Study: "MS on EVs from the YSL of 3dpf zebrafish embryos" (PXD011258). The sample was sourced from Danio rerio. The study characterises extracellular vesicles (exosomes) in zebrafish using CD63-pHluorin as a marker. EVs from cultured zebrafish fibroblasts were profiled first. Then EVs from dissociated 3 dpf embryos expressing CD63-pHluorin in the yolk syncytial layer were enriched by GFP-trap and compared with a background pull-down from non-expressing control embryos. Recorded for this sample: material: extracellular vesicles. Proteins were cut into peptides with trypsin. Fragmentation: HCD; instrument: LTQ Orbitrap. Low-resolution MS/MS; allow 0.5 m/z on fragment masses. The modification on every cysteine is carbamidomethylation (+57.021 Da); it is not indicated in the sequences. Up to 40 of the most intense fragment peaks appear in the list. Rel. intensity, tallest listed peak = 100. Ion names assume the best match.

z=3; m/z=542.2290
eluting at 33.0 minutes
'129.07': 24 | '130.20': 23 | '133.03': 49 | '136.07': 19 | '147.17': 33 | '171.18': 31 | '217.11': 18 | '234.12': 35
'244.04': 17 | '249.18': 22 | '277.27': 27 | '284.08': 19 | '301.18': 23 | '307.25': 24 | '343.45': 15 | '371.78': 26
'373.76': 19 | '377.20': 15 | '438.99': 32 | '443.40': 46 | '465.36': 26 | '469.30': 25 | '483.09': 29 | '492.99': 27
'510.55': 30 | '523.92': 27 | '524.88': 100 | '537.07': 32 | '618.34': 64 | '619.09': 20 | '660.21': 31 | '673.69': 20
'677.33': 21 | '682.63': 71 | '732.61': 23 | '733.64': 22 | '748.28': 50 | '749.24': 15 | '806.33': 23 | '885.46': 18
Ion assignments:
147.17,y1
307.25,y2
677.33,y6
748.28,y7
885.46,y8
443.40,y8++
524.88,y9++
682.63,y12++
438.99,b7++
660.21,b12++
129.07,y1-H2O
244.04,b2-H2O
133.03,a1
234.12,a2
136.07,immonium Y
749.24,y7 iso1
Match: CTEADYHAIEGACK
Confidence: 99%
Mods: only the fixed ones; Theoretical neutral mass: 1623.6657 Da; Error: -0.4 ppm; From protein: Uncharacterized protein isoform X1 (elapor2a, A0AB32T786); Location: 856-869; Organism: Danio rerio; Observed mass: 1623.665 Da; Order not fixed by the main ion series: C1-T2, E3-D5, I9-A12